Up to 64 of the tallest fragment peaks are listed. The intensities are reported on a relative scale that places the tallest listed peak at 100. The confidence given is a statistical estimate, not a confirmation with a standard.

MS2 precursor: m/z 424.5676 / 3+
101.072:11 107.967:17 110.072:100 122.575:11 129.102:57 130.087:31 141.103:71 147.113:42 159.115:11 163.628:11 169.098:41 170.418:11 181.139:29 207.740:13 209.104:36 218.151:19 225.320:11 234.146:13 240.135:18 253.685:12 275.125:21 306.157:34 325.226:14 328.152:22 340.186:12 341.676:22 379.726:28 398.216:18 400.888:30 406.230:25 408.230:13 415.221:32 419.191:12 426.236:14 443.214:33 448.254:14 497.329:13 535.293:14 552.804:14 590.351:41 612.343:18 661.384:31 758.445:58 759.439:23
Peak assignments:
m/z 147.113: y_1+
m/z 218.151: y_2+
m/z 406.230: y_4+
m/z 590.351: y_6+
m/z 661.384: y_7+
m/z 758.445: y_8+
m/z 379.726: y_8++
m/z 448.254: y_9++
m/z 400.888: y_12+++
m/z 169.098: b_2+
m/z 240.135: b_3+
m/z 306.157: b_6++
m/z 341.676: b_7++
m/z 129.102: y_1-H2O+
m/z 130.087: y_1-NH3+
m/z 141.103: a_2+
m/z 209.104: internal AH
m/z 275.125: internal HH
m/z 443.214: internal PAHH
m/z 110.072: Imm-H
Sequence: APAHHPAAISTAK
Match probability: 99%
Modifications: none | Formula: C56H90N18O16 | Calculated monoisotopic mass: 1270.6782 Da | Explained intensity: 67% | Cleavages seen: 10 of 12 | From protein: RRP12-like protein (RRP12, Q5JTH9) | Protein's organism: Homo sapiens

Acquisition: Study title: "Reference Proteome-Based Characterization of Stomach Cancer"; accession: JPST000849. The sample is from Homo sapiens. Sample conditions: strain: MKN-74; material: cells; health: stomach cancer; fraction: fraction 7. The digestion used trypsin. Fragmentation by HCD; spectra measured on Q Exactive.